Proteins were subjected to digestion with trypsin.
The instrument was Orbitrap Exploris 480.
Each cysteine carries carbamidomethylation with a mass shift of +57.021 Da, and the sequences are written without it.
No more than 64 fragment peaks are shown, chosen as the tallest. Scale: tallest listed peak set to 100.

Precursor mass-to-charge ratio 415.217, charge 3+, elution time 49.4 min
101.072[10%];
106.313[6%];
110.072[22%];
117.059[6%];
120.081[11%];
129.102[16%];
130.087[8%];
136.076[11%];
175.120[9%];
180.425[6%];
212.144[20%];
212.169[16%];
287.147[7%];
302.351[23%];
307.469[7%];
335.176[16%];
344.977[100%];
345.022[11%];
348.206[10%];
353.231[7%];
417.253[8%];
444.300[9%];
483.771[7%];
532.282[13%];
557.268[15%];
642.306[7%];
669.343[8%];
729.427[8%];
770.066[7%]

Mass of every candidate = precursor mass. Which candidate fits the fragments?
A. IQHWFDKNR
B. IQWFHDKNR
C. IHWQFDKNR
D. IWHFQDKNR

B, IQWFHDKNR. Count the b and y ions that match: 3 for A, 5 for B, 3 for C and 3 for D.

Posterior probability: 99%
Annotation:
| m/z | ion |
|---|---|
| 110.072 | H immonium |
| 335.176 | y5++ |
| 557.268 | y8-NH3++ |
| 532.282 | y4 |
| 120.081 | F immonium |
| 101.072 | Q immonium |
| 175.120 | y1 |
| 417.253 | y3 |
| 669.343 | y5 |